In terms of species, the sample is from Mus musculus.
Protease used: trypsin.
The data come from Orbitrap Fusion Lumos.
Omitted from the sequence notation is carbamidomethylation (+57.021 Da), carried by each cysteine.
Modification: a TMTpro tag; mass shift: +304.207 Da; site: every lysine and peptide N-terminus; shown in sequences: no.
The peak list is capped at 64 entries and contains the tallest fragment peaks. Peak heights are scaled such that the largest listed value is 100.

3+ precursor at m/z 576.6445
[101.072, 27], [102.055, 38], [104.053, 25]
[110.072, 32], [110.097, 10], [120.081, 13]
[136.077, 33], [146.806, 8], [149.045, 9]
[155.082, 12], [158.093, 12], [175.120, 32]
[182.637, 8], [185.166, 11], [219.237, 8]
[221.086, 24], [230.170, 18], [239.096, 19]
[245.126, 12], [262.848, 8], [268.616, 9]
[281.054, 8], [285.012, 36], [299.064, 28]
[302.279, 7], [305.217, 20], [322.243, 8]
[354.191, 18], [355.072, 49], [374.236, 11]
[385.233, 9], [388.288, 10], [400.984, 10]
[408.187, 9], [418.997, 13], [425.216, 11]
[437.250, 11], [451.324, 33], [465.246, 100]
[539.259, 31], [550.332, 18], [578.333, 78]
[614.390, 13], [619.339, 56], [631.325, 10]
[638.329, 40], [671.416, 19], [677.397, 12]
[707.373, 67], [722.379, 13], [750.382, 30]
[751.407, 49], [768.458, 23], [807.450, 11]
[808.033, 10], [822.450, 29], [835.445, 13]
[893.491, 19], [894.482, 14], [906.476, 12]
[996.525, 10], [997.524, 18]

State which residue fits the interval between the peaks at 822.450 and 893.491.
Observed difference: 71.041. Matching residue: alanine (A). Residue mass: 71.037.

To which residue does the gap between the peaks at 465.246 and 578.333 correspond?
The separation is 113.087, consistent with leucine or isoleucine (L/I) at residue mass 113.084.

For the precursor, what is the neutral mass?
1726.912 Da, calculated as (m/z − 1.00728) × 3.

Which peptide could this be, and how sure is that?
CLEQAALVNYSR (0.99)

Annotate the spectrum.
Q immonium 101.072
E immonium 102.055
Y immonium 136.077
y1-NH3 158.093
y1 175.120
y2-NH3 245.126
intact tag 305.217
y3-NH3 408.187
y3 425.216
a1 437.250
b1 465.246
y4 539.259
a2 550.332
b2 578.333
y5 638.329
b3 707.373
y6 751.407
y7 822.450
b4 835.445
y8 893.491
b5 906.476

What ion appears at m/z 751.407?
The signal at m/z 751.407 corresponds to y6, namely the last 6 residues (LVNYSR), charge 1+.

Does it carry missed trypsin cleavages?
No, none.

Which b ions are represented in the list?
b1, b2, b3, b4 and b5.

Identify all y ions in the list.
y1, y3, y4, y5, y6, y7 and y8.